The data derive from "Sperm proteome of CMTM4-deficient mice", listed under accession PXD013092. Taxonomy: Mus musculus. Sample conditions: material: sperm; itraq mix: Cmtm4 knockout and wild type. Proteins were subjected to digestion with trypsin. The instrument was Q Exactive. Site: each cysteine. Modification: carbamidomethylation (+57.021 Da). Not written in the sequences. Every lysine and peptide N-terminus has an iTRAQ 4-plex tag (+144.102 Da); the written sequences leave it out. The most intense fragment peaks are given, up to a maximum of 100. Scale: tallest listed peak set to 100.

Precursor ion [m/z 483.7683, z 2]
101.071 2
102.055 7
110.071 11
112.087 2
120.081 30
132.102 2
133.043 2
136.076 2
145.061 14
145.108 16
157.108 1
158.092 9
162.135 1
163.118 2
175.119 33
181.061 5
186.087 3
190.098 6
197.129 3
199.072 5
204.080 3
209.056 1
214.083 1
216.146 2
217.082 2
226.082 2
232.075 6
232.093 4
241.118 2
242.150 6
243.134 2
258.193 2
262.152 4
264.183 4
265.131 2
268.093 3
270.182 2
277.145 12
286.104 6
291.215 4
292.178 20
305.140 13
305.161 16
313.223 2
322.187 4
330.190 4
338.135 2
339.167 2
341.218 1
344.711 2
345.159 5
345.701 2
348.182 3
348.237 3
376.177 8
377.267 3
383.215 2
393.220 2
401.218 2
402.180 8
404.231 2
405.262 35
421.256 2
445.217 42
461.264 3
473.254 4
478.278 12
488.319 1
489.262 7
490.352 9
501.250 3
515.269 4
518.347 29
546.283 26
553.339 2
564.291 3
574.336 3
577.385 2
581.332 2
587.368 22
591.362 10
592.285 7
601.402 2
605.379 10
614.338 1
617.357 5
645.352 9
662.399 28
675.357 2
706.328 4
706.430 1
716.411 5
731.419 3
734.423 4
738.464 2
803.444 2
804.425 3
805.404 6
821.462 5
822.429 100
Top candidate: CALGVFR, probability 99%
Elemental formula: C40[13C]3H71N12[15N]O10S
Monoisotopic mass: 965.5239 Da
Precursor mass error: -1.9 ppm
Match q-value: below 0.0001
Neutral mass: 965.522 Da
Residues whose order the peaks leave open: none
Labelled peaks:
- imm. R-NH3, 112.087
- imm. F, 120.081
- imm. C(cam), 133.043
- cleaved tag, 145.108
- y1-H2O, 157.108
- y1-NH3, 158.092
- y1, 175.119
- int ALG, 242.150
- int LGV, 270.182
- a1, 277.145
- b1, 305.140
- y2-NH3, 305.161
- y2, 322.187
- int ALGV, 341.218
- a2, 348.182
- b2, 376.177
- y3-NH3, 404.231
- y3, 421.256
- a3, 461.264
- y4, 478.278
- b3, 489.262
- b4, 546.283
- y5-NH3, 574.336
- y5, 591.362
- a5, 617.357
- b5, 645.352
- y6, 662.399